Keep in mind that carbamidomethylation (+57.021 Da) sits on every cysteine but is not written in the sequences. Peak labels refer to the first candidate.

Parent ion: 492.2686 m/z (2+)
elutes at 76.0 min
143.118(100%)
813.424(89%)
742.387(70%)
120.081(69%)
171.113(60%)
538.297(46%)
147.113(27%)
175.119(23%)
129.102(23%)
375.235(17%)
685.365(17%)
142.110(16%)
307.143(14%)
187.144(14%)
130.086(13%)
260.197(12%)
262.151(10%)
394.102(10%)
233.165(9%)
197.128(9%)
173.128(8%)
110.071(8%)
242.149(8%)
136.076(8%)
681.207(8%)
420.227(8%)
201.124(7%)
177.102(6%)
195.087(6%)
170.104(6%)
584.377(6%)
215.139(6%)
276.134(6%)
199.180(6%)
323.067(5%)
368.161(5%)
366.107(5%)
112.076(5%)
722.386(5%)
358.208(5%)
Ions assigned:
mz,ion
175.12,y1
262.15,y2
375.24,y3
538.30,y4
685.37,y5
742.39,y6
813.42,y7
171.11,b2
242.15,b3
722.39,b7
358.21,y3-NH3
143.12,a2
173.13,int. LS-CO
201.12,int. LS
276.13,int. AGF
368.16,int. GFY
120.08,imm F
136.08,imm Y
Assignment: GLAGFYLSR (very strong, 99%)
Formula: C46H70N12O12; Share of listed intensity explained: 71%; Cleavages seen: 7 of 8; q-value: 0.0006; Taxon: Stylophora pistillata; Order not fixed by the main ion series: G1-L2

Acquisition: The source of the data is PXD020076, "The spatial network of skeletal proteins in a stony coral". The origin of the sample is Stylophora pistillata. Sample conditions: material: skeleton (cleaned skeletal powder); treatment: BS3 cross-linking; extract: EDTA-insoluble skeletal organic matrix. Protease: trypsin. The instrument used was Q Exactive HF.